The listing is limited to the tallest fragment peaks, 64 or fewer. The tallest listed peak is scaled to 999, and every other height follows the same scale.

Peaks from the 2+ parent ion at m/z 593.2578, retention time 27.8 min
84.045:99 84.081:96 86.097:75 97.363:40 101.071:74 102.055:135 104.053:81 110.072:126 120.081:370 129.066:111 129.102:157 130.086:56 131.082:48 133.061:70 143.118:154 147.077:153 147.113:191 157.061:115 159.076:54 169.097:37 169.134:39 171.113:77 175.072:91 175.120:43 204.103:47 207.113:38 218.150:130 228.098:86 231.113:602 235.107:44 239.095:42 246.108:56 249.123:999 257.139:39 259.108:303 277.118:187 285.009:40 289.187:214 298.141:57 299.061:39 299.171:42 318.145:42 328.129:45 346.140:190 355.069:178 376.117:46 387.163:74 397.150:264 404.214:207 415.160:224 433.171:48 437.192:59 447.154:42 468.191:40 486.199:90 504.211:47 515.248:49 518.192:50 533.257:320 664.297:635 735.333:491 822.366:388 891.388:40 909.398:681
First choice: EFSSAMEDAAK [99%]
Mods: none
Intensity explained: 71%
Bond coverage: 9 of 10
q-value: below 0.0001
Neutral mass: 1184.501 Da
Order not shown by the fragments: E1-F2
Assigned peaks: {"E-H2O immonium": 84.045, "K-NH3 immonium": 84.081, "a1": 102.055, "M immonium": 104.053, "F immonium": 120.081, "y1-H2O": 129.102, "y1-NH3": 130.086, "internal-SA-CO": 131.082, "internal-SS-CO": 147.077, "y1": 147.113, "internal-SS-H2O": 157.061, "internal-SA": 159.076, "internal-SS": 175.072, "internal-FS-CO": 207.113, "y2": 218.150, "internal-SSA-H2O": 228.098, "internal-FS": 235.107, "internal-SSA": 246.108, "a2": 249.123, "b2-H2O": 259.108, "b2": 277.118, "y3": 289.187, "b3-H2O": 346.140, "internal-MED": 376.117, "y4": 404.214, "b4-H2O": 433.171, "internal-AMED": 447.154, "b5-H2O": 504.211, "y5-H2O": 515.248, "y5": 533.257, "y6": 664.297, "y7": 735.333, "y8": 822.366, "y9-H2O": 891.388, "y9": 909.398}

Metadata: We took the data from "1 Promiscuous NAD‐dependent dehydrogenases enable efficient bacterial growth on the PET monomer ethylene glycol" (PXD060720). The sample was prepared from Paracoccus denitrificans SD1. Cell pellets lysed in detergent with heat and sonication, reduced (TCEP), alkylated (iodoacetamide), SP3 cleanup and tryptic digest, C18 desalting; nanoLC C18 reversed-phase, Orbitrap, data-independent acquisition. Recorded for this sample: material: cells. Digestion enzyme: trypsin. Mass spectrometer: Orbitrap Exploris 480. Fragmentation method: HCD.